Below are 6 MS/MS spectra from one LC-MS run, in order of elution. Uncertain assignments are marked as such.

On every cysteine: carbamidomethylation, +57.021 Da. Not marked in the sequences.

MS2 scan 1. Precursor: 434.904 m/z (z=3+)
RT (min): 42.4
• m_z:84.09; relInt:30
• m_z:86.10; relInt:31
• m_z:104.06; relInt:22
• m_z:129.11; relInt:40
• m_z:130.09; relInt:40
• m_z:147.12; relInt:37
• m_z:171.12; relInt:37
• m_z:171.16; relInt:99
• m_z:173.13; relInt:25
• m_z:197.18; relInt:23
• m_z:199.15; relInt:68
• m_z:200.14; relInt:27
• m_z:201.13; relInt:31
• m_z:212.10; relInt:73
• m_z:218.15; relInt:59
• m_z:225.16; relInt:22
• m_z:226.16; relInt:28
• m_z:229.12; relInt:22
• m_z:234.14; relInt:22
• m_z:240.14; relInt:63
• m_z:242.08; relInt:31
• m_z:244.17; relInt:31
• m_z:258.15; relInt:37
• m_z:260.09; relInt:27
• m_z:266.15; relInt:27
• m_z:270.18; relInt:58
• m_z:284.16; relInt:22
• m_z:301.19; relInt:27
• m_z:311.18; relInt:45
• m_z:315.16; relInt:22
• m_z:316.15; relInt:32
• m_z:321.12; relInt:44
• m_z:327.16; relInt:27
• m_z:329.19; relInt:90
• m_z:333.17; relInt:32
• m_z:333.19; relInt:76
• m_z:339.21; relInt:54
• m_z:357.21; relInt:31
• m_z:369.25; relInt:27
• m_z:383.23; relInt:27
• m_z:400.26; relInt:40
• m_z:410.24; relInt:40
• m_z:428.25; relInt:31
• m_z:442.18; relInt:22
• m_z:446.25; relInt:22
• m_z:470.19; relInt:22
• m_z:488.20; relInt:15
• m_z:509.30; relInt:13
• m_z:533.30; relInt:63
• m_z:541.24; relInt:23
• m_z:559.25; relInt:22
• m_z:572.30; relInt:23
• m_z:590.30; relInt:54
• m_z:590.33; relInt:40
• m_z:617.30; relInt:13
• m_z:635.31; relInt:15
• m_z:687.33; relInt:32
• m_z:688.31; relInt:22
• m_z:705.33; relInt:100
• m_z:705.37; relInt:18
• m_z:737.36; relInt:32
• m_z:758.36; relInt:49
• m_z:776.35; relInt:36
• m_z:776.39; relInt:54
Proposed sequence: VVASAVAN[Deamidated]GSLDAK
Assignment confidence: 85%
Could also be: VVASAVANGSLDAK as its M+1 isotope (prob. 10%)
Deamidation and a 13C precursor both add about 1 Da.
Formula: C55H95N15O21; Matched intensity: 39%; Cleavages seen: 9 of 13; Neutral mass: 1301.690 Da
Peak annotations for the first candidate:
199.15: b2
200.14: y2-H2O
201.13: y2-NH3
218.15: y2
258.15: y5-H2O²⁺
270.18: b3
315.16: y3-H2O
316.15: y3-NH3
339.21: b4-H2O
357.21: b4
400.26: a5
410.24: b5-H2O
428.25: b5
509.30: b6-H2O
533.30: y5
572.30: y6-H2O
590.33: y6
687.33: y7-H2O
688.31: y7-NH3
705.33: y7
758.36: y8-H2O
776.39: y8

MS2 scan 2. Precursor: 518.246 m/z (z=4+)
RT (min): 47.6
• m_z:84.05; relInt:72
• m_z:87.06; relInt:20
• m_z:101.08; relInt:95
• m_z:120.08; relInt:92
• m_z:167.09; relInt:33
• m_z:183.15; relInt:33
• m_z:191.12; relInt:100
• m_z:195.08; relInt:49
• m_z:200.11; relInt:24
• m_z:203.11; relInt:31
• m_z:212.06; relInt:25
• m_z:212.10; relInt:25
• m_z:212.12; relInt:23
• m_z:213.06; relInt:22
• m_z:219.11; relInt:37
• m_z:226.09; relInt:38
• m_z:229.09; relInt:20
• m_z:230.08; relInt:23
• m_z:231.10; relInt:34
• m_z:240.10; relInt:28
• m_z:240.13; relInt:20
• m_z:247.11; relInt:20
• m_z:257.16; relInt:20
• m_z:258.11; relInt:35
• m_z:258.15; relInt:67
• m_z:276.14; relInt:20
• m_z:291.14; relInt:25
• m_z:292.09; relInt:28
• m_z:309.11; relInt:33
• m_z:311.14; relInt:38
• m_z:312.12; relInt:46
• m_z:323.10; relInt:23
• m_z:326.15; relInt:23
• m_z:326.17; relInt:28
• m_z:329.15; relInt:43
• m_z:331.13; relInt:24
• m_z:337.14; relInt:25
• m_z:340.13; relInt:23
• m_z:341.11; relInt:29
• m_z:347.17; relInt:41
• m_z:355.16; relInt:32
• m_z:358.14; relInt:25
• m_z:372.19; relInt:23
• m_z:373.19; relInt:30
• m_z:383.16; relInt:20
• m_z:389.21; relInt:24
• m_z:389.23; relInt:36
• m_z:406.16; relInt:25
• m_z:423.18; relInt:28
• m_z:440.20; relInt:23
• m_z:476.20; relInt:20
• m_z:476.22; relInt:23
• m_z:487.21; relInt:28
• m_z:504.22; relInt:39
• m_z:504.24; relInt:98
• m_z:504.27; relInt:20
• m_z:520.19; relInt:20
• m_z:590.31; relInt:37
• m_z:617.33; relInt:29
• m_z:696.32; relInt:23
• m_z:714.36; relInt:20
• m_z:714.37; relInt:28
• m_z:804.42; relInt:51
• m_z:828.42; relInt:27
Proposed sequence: AFQEAQQNNPNNPIN[Deamidated]NQK
Assignment confidence: 55%
Could also be: AFQEAQQNNPNNPINN[Deamidated]QK (prob. 25%); AFQEAQQNNPNNPINNQ[Deamidated]K (prob. 5%)
The site of the modification is ambiguous.
Neutral mass: 2068.955 Da
Peak annotations for the first candidate:
120.08: imm. F
191.12: a2
219.11: b2
258.15: y2-NH3
311.14: internal-QEA-H2O
329.15: internal-QEA
347.17: b3
372.19: y3-NH3
476.22: b4
487.21: y4-NH3
504.24: y4
617.33: y5
714.37: y6
828.42: y7

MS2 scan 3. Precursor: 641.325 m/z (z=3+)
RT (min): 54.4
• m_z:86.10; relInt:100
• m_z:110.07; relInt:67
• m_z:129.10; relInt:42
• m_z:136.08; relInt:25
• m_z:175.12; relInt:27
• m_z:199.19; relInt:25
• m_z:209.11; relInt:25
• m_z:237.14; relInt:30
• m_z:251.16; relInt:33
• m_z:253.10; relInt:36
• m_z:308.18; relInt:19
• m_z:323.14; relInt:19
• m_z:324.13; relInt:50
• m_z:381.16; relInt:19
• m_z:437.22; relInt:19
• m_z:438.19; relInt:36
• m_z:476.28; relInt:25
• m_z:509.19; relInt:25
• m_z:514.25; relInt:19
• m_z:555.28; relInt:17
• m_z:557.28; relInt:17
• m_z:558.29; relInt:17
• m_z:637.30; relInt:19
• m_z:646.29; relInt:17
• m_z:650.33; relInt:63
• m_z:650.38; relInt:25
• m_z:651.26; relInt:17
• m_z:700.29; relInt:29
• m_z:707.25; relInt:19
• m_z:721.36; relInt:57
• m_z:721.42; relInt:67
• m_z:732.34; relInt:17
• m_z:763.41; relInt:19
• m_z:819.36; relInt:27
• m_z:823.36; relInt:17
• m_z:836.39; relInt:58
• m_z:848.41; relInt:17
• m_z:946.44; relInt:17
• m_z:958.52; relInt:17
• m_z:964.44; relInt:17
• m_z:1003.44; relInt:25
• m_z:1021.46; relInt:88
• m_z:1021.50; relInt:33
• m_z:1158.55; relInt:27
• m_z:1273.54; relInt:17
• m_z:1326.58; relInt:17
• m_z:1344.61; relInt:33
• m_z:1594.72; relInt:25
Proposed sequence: ILTLHADHGQN[Deamidated]ASSTTVR
Assignment confidence: 50%
Could also be: ILTLHADHGQ[Deamidated]NASSTTVR (prob. 30%)
The site of the modification is ambiguous.
Neutral mass: 1920.953 Da
Peak annotations for the first candidate:
110.07: imm. H
175.12: y1
324.13: internal-HAD
437.22: internal-LHAD
476.28: y4
637.30: y12²⁺
732.34: y14-H2O²⁺
848.41: y16²⁺
958.52: b9
1021.50: y10
1158.55: y11
1326.58: y13-H2O
1344.61: y13

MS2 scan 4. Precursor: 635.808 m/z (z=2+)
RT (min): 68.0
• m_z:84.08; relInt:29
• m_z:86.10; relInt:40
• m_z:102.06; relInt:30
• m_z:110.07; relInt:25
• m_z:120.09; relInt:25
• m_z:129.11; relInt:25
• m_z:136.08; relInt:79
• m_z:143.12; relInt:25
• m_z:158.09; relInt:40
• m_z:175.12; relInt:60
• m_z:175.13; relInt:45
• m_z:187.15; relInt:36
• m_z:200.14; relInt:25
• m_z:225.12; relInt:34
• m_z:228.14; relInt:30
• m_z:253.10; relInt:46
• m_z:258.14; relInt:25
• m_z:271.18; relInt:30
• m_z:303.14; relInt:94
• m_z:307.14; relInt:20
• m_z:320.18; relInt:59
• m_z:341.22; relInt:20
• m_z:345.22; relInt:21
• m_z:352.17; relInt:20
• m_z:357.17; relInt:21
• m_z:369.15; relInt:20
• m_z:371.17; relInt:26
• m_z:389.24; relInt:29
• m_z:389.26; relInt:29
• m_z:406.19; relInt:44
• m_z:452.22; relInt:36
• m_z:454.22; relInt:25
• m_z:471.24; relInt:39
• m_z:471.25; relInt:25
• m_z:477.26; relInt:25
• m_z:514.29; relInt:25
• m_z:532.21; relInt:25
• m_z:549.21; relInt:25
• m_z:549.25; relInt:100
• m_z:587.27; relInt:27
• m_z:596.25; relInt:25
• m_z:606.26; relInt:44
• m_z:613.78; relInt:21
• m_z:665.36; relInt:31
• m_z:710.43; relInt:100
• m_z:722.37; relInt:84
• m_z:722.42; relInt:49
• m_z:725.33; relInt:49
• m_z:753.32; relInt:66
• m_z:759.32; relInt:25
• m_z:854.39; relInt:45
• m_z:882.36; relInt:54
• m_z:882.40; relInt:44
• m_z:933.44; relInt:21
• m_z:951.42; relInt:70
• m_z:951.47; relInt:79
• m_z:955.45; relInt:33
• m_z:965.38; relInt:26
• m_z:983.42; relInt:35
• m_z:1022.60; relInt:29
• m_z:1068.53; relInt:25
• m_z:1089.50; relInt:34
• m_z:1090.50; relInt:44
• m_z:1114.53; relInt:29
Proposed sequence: YRGGN[Deamidated]GFETLR
Assignment confidence: 98%
Could also be: none
Formula: C55H83N17O18; Matched intensity: 37%; Cleavages seen: 7 of 10; Neutral mass: 1269.601 Da
Peak annotations:
136.08: imm. Y
158.09: y1-NH3
175.12: y1
271.18: y2-NH3
303.14: b2-NH3
320.18: b2
532.21: b5-NH3
549.25: b5
606.26: b6
665.36: y5
722.37: y6
725.33: a7
753.32: b7
882.36: b8
933.44: y9-H2O
983.42: b9
1090.50: y10-NH3

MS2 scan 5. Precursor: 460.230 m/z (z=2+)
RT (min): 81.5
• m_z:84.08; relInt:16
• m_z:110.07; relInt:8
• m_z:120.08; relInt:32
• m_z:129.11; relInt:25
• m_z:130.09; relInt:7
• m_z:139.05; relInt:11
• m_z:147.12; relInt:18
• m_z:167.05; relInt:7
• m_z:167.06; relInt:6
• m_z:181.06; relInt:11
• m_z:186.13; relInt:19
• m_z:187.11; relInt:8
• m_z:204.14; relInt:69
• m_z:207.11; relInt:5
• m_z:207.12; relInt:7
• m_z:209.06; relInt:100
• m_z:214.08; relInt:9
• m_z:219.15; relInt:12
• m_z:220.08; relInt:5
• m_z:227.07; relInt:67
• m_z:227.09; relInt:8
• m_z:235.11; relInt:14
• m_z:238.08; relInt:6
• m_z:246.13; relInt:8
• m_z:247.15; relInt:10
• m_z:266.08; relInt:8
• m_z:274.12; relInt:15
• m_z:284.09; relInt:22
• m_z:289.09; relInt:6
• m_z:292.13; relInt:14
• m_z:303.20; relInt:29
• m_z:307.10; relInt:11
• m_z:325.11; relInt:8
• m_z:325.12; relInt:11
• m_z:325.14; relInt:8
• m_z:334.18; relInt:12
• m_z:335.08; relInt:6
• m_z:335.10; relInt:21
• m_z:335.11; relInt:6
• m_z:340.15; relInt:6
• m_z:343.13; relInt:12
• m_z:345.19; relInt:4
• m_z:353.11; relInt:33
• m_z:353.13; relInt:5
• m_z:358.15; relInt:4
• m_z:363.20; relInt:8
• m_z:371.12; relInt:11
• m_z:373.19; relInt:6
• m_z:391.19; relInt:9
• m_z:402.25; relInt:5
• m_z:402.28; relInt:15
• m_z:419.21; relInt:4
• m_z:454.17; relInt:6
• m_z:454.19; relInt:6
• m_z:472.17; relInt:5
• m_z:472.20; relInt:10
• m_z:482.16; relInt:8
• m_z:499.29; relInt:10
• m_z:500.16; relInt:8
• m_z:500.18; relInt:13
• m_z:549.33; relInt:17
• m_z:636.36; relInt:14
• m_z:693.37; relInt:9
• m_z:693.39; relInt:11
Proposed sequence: EN[Ammonia-loss]GSFVVGK
Assignment confidence: 70%
Could also be: none
Neutral mass: 918.445 Da
Peak annotations:
120.08: imm. F
186.13: y2-H2O
187.11: y2-NH3
204.14: y2
209.06: b2-H2O
227.07: b2
266.08: b3-H2O
274.12: internal-GSF-H2O
284.09: b3
292.13: internal-GSF
303.20: y3
334.18: internal-SFV
353.11: b4-H2O
371.12: b4
402.28: y4
500.18: b5-H2O
549.33: y5
636.36: y6
693.39: y7

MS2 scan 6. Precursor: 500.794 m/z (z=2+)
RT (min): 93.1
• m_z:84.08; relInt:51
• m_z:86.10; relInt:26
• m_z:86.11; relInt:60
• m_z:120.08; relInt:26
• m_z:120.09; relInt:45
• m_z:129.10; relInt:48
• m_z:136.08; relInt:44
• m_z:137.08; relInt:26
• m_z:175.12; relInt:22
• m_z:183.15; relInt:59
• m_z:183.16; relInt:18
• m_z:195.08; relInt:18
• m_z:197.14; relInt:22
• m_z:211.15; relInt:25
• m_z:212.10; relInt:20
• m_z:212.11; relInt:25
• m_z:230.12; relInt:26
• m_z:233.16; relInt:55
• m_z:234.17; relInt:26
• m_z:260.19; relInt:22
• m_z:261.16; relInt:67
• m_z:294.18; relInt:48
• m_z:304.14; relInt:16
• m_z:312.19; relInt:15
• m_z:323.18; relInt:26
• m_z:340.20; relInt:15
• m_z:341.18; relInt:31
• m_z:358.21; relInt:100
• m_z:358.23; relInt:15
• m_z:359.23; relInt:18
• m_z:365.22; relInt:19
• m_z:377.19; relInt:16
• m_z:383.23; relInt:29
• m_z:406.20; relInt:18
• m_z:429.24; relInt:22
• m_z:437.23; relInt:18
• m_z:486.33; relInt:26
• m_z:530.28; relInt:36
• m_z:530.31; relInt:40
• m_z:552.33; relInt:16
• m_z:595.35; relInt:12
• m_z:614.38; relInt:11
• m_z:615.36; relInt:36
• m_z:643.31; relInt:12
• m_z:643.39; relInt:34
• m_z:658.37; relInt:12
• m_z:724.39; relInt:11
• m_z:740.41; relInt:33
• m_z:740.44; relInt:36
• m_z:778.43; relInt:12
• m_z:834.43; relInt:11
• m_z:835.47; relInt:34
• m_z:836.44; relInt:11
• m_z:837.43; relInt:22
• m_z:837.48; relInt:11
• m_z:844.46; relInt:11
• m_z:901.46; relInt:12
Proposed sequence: FIPITAPNK
Assignment confidence: 95%
Could also be: none
Formula: C48H77N11O12; Matched intensity: 29%; Cleavages seen: 5 of 8; Neutral mass: 999.573 Da; Termini: one end was not made by the enzyme
Peak annotations:
86.10: imm. L/I
120.08: imm. F
233.16: a2
261.16: b2
312.19: internal-PIT
340.20: b3-H2O
341.18: y3-NH3
358.21: b3
383.23: internal-PITA
429.24: y4
643.39: b6
740.44: b7

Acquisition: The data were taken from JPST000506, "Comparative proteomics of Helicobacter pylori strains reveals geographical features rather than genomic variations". Experimental condition: organism: Helicobacter pylori. The proteins underwent trypsin digestion.